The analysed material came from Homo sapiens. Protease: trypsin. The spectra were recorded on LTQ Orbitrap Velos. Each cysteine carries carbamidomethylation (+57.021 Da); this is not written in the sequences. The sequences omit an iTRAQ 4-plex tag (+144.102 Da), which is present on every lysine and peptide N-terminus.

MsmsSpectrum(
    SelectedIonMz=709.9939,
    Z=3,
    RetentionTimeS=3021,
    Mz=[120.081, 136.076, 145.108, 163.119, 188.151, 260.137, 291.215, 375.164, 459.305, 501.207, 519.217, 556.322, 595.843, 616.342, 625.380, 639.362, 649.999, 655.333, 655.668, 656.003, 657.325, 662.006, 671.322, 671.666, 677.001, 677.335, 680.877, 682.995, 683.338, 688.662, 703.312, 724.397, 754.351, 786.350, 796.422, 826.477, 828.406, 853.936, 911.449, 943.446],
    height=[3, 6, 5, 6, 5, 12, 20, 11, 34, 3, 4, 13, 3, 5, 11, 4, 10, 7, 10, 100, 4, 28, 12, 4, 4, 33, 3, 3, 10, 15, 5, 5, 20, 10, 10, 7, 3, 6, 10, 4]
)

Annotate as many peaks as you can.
{"y1": 291.215, "y3": 459.305, "b1": 260.137, "b2": 375.164, "b4": 519.217, "b11++": 703.312, "y5-H3PO4": 625.380, "y9-H3PO4++": 595.843, "y10-H3PO4++": 639.362, "b4-H2O": 501.207, "b13-H3PO4++": 786.350, "precursor-H3PO4+++": 677.335, "precursor-CH4SO+++": 688.662, "immonium F": 120.081, "immonium Y": 136.076, "intact tag": 145.108}

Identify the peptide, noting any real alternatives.
DDGSSM[Oxidation]SFYVRPS[Phospho]PAK
Estimated confidence: 0.98

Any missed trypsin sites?
No, none.

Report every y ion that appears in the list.
y1 and y3.

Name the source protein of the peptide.
Telomeric repeat-binding factor 2-interacting protein 1 (TERF2IP, Q9NYB0), residues 24 to 39.